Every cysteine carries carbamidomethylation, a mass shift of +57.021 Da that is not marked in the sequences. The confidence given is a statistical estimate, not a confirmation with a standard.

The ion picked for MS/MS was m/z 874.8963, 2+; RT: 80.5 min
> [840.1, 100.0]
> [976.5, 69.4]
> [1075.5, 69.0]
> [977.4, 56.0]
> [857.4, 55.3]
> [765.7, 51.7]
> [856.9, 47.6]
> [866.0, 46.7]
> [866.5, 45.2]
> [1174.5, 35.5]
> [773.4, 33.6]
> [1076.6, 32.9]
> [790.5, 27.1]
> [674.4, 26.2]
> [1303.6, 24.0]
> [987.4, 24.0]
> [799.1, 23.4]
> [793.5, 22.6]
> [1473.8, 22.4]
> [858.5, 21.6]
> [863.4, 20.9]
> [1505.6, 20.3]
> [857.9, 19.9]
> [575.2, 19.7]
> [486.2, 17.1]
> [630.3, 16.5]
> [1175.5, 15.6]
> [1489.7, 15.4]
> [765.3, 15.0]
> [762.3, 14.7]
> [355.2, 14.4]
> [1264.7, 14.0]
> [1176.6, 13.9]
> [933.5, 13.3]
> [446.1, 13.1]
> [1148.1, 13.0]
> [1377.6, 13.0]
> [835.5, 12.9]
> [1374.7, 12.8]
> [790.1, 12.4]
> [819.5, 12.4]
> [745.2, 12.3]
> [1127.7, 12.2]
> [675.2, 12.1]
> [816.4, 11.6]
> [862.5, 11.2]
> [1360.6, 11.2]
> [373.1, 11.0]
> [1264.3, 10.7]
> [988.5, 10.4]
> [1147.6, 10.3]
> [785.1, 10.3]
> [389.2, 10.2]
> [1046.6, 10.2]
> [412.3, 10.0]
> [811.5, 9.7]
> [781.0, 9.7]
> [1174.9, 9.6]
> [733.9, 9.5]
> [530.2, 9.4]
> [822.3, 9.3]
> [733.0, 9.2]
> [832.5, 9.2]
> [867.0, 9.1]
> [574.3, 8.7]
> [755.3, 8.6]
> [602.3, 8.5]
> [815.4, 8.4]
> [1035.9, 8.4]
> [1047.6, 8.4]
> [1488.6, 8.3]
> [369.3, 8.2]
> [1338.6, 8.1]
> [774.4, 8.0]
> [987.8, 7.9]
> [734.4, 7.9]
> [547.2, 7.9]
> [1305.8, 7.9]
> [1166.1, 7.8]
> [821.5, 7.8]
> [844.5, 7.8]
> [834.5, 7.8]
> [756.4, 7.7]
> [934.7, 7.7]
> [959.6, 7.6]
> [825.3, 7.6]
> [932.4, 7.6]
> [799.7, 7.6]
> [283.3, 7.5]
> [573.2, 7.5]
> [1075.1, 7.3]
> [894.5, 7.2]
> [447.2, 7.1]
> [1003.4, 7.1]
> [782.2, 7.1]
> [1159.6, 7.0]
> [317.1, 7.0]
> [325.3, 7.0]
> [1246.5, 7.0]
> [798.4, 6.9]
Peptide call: YPNAEVVWCQEEPK (firm)
Modifications: only the fixed ones; Explained intensity: 32%; Protein: 2-oxoglutarate dehydrogenase, mitochondrial (AB1Y20_005154, A0AB34J521); Species: Prymnesium parvum; Measured neutral mass: 1747.778 Da; Stretches of unproven order: P2-N3, Q10-E11, P13-K14
Peak identities:
  976.5 y7
  1075.5 y8
  866.0 prec-H2O(2+)
  1174.5 y9
  773.4 b7
  1076.6 y8 M+1
  790.5 y6
  674.4 b6
  1303.6 y10
  793.5 y13(2+)
  1505.6 b12
  575.2 b5
  630.3 y5
  355.2 y3-H2O
  446.1 b4
  1374.7 y11
  373.1 y3
  1488.6 y12 or b12-NH3
  774.4 b7 M+1
  547.2 a5
  959.6 b8

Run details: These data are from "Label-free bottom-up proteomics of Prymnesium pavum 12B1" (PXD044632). Organism(s): Prymnesium parvum. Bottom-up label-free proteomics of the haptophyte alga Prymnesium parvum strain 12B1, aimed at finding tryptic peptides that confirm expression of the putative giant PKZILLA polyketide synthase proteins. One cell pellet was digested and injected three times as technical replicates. Sample details: strain: 12B1; material: lyophilized cell pellet; extract: tryptic peptides (urea/SDS lysate). Proteins were digested with trypsin. Instrument and fragmentation method: Orbitrap Fusion, CID. Fragment masses are of low resolution, good to about 0.5 m/z.